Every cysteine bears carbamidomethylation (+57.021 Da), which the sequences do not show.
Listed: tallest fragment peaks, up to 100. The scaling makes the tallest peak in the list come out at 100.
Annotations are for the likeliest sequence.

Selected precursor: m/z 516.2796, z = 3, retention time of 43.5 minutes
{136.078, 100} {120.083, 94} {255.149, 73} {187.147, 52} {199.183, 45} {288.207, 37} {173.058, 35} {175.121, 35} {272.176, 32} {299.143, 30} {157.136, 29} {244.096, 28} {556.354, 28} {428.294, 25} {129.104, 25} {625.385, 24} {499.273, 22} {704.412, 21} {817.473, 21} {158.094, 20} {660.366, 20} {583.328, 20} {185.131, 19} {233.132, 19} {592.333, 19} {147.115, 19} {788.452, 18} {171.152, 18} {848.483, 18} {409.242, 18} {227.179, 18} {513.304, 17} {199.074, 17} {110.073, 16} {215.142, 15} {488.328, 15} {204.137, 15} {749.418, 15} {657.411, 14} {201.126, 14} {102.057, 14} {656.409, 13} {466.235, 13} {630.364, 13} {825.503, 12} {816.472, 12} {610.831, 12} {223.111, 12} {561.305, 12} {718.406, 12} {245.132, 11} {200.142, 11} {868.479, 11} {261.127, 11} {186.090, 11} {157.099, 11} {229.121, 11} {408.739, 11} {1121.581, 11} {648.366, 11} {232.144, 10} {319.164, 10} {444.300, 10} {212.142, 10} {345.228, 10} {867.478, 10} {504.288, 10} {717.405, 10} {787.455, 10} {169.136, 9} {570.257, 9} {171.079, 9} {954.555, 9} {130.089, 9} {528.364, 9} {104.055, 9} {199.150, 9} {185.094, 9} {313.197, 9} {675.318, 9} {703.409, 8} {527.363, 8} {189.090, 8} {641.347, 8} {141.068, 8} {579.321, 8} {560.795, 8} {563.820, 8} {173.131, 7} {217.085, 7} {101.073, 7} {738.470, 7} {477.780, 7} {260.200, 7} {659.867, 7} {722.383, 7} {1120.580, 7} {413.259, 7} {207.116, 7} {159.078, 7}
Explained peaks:
mz,ion
175.12,y1 +R
488.33,y4 +TIV
625.39,y5 +H
313.20,y5(2+)
738.47,y6 +I
825.50,y7 +S
413.26,y7(2+)
954.56,y8 +E
477.78,y8(2+)
513.30,y9(2+) +A
563.82,y10(2+) +T
592.33,y11(2+) +G
217.09,b2 +ES
158.09,y1-17
504.29,y9-18(2+)
583.33,y11-18(2+)
199.07,b2-18
102.06,a1
189.09,a2
110.07,H immonium
120.08,F immonium
Peptide call: ESFGTAESIHTIVR 0.90
Modified residues: none
Molecular formula: C67H107N19O23
Monoisotopic mass: 1545.7787 Da
Mass error: +24.7 ppm
Matched intensity: 22%
Observed mass: 1545.817 Da
Order taken from the database: E1-S2, T11-V13

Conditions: Proteins were proteolysed with trypsin. Recorded with HCD fragmentation (instrument: Q Exactive HF-X).